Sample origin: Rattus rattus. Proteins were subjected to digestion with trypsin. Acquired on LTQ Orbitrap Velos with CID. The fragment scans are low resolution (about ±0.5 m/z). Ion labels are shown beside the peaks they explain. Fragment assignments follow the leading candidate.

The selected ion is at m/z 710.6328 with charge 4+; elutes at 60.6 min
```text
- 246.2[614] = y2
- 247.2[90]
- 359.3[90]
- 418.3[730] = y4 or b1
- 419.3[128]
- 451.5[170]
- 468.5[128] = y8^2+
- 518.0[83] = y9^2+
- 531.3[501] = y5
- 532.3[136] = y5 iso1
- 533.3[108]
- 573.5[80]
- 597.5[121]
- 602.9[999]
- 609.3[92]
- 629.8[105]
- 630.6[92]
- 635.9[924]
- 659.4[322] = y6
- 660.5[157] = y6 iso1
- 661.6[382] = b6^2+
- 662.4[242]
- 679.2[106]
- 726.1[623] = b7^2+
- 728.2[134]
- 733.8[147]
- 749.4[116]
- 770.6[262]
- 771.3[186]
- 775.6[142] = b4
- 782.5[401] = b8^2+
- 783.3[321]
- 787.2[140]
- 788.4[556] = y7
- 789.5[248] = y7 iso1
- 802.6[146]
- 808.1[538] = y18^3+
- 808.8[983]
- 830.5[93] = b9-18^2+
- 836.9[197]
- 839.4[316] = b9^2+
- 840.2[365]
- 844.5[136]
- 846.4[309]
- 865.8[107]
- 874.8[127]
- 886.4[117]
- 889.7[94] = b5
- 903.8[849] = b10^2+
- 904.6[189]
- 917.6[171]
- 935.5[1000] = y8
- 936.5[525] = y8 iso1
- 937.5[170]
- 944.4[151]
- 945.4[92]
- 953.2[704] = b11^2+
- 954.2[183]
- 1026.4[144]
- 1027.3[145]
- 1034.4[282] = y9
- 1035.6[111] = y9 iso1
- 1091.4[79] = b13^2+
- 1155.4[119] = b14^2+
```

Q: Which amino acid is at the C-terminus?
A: The residue is arginine (R).

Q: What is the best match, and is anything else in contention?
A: {"(itraq8)-IDEINK(itraq8)ELNQVM(ox)EQLGDAR": 0.99}